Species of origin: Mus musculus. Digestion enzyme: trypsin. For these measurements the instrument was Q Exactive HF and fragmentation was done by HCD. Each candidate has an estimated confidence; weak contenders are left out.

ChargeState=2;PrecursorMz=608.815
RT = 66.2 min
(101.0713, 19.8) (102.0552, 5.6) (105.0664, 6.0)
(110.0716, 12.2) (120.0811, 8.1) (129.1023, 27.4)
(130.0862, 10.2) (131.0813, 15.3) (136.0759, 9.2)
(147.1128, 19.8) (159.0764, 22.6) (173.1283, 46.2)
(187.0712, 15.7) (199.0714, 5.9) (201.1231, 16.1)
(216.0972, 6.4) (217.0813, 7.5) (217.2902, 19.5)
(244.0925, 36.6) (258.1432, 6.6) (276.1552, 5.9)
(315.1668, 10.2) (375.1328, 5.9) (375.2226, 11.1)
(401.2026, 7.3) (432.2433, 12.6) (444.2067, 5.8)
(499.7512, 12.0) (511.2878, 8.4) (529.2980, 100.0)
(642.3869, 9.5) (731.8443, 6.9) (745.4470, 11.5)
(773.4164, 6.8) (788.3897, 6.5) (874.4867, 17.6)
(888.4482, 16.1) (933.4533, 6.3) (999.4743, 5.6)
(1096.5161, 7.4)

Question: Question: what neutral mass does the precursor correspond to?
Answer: With 1.00728 as the proton mass, (m/z − 1.00728) × 2 = 1215.615 Da.

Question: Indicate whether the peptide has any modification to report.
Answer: No.

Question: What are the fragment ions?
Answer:
147.1128  y1 +K
432.2433  y4 +PST
529.2980  y5 +P
642.3869  y6 +L
773.4164  y7 +M
888.4482  y8 +D
201.1231  b2 +SL
444.2067  b4 +QD
129.1023  y1-18
130.0862  y1-17
511.2878  y5-18
999.4743  y9-17
499.7512  y9-18^2+
173.1283  a2
216.0972  internal QD-28
244.0925  internal QD
375.1328  internal QDM
101.0713  imm Q

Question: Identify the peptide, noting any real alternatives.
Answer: SLQDMLPPSTK
Confidence: 0.99

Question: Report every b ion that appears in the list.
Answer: b2 and b4.